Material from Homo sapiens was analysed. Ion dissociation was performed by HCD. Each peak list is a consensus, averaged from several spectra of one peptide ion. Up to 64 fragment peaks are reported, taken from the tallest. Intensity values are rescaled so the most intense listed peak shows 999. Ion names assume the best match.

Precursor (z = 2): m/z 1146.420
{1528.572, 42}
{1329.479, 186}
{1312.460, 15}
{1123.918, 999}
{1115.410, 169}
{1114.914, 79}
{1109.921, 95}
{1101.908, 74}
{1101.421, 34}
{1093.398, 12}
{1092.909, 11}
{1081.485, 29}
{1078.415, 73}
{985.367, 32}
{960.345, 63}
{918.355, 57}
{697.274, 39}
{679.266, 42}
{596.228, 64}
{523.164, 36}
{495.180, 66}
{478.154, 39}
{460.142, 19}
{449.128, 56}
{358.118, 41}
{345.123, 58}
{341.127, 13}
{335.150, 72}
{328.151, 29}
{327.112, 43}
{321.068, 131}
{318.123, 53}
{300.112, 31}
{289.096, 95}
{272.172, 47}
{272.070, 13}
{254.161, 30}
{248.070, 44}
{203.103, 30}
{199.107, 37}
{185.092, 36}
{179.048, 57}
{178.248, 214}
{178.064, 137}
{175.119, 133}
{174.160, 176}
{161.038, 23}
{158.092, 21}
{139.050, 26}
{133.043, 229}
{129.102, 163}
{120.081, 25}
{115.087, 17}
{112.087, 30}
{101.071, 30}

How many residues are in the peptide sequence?
Length: 17 residues.

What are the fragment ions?
| m/z | ion |
|---|---|
| 101.071 | imm Q |
| 112.087 | imm R-NH3 |
| 133.043 | a1 |
| 158.092 | y1-NH3 |
| 175.119 | y1 |
| 272.070 | b2-NH3 |
| 289.096 | b2 |
| 318.123 | y2-NH3 |
| 327.112 | internal PSC[+57.0215]-H2O |
| 335.150 | y2 |
| 345.123 | internal PSC[+57.0215] |
| 449.128 | internal C[+57.0215]C[+57.0215]Q |
| 478.154 | y3-NH3 |
| 495.180 | y3 |
| 523.164 | internal TTC[+57.0215]C[+57.0215] |
| 596.228 | y4 |
| 679.266 | y5-H2O |
| 697.274 | y5 |
| 985.367 | y7 |
| 1312.460 | y10-NH3 |
| 1329.479 | y10 |

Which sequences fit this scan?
{"C[+57.0215]QPTC[+57.0215]C[+57.0215]RPSC[+57.0215]C[+57.0215]QTTC[+57.0215]C[+57.0215]R": "secure, 99%"}

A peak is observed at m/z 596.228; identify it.
That peak, m/z 596.228, is y4: the last 4 residues (TCCR), charge 1+.